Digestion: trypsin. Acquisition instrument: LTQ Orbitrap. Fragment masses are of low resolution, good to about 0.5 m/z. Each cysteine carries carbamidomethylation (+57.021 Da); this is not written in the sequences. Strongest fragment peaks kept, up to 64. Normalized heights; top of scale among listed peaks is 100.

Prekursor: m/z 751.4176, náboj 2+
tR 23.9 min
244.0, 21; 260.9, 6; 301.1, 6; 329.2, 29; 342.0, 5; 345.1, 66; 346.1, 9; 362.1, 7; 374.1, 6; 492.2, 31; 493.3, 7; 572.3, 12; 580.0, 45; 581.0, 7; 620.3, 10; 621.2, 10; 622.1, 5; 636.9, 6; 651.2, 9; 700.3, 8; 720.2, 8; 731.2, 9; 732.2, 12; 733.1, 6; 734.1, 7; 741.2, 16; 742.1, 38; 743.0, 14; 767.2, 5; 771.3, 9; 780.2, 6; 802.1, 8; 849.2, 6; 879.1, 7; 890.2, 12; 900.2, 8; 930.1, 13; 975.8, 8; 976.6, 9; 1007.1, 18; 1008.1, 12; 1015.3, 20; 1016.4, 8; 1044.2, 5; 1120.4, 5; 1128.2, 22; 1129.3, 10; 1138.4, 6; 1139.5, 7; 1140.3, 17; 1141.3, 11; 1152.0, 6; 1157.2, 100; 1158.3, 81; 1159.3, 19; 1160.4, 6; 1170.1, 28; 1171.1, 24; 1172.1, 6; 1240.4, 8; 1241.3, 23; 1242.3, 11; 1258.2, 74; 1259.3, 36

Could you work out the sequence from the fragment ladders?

Precursor m/z 751.4176, charge 2+, neutral mass 1500.821 Da.

y series from the C-terminal end, starting value H2O + H+ (19.018):
y2 244.0: +225.0 = maybe K/Q + P; order not shown
y3 345.1: +101.1 = T
y5 572.3: +227.2 = maybe A + R, or K/Q + V, or L/I + N; order not shown
y7 771.3: +199.0 = maybe A + K/Q; order not shown
y8 900.2: +128.9 = E
y9 1015.3: +115.1 = D
y10 1128.2: +112.9 = L/I
y11 1241.3: +113.1 = L/I
From the final y ion to the whole peptide (MH+): 260.5 = maybe E + M, or F + L/I, or L/I + M(+15.99), or P + Y; order not shown

b ions read from the N-terminal end; the starting point is a proton (1.007):
b2 260.9: +259.9 = maybe E + M, or F + L/I, or L/I + M(+15.99), or P + Y; order not shown
b3 374.1: +113.2 = L/I
b(n) 731.2: +357.1 = a gap of unknown composition
b(n) 802.1: +70.9 = A
b(n) 930.1: +128.0 = K/Q
b(n) 1044.2: +114.1 = N
b(n) 1157.2: +113.0 = L/I
b(n) 1258.2: +101.0 = T
Delta (MH+ - H2O - last b): 225.6 = maybe E + P, or K/Q + P; order not shown

Sequence with mass gaps: [259.9]LLDEA(K/Q)NLT[225.0]. L stands for leucine or isoleucine, which have the same mass.

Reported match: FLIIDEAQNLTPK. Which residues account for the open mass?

FL weighs 260.152, for the gap of 259.9.
PK weighs 225.148, for the gap of 225.0.
The peptide's calculated mass is 1500.819 Da.

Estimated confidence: 99%
Peak labels:
1157.2  b10
1158.3  b10 iso1
1258.2  b11
345.1  y3
742.1  precursor-18(2+)
1259.3  b11 iso1
1241.3  y11
1128.2  y10
244.0  y2
1015.3  y9
1140.3  b10-17
930.1  b8
572.3  y5
1242.3  y11 iso1
1141.3  b10-17 iso1
1129.3  y10 iso1
771.3  y7
731.2  b6
1240.4  b11-18
802.1  b7
900.2  y8
1016.4  y9 iso1
260.9  b2
374.1  b3
1044.2  b9